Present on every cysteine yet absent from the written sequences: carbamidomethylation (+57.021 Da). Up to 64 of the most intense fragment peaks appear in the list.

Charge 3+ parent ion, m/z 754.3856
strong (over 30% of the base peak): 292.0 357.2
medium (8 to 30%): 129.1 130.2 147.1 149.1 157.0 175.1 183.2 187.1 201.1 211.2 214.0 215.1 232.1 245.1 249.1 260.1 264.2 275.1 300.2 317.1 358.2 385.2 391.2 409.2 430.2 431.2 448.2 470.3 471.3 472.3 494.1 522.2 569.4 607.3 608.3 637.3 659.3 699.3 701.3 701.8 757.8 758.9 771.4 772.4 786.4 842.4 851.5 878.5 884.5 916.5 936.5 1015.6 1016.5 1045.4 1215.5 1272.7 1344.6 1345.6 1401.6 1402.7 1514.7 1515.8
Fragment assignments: y1 = 147.1, y2 = 260.1, y3 = 357.2, y4 = 470.3, y5 = 569.4, y8 = 878.5, y9 = 1015.6, y11 = 1215.5, y11²⁺ = 608.3, y12 = 1272.7, y12²⁺ = 637.3, y13 = 1401.6, y13²⁺ = 701.3, y14 = 1514.7, y14²⁺ = 757.8, y15²⁺ = 786.4, y18²⁺ = 936.5, b2 = 292.0, b3 = 391.2, b4 = 448.2, y1-H2O = 129.1, y3 isotope = 358.2, y9 isotope = 1016.5, y13 isotope = 1402.7, y14 isotope = 1515.8
Call: MCVGIEGLEGSIHGHDVIPLK
Confidence in the match: 0.99
Molecular formula: C98H161N27O30S2 | Calculated mass: 2260.1344 Da | Mass error: +0.2 ppm | Explained intensity: 48% | Bond coverage: 15 of 20 | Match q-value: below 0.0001 | From protein: Transketolase-like (Tery_0721, Q118C1) | Protein's organism: Trichodesmium erythraeum | Precursor neutral mass: 2260.135 Da

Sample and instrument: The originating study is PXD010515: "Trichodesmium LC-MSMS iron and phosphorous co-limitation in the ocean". Source species: Trichodesmium erythraeum IMS101. Sample conditions: strain: IMS101. Digest: trypsin. Run on Orbitrap Fusion. Fragment tolerance: 0.5 m/z.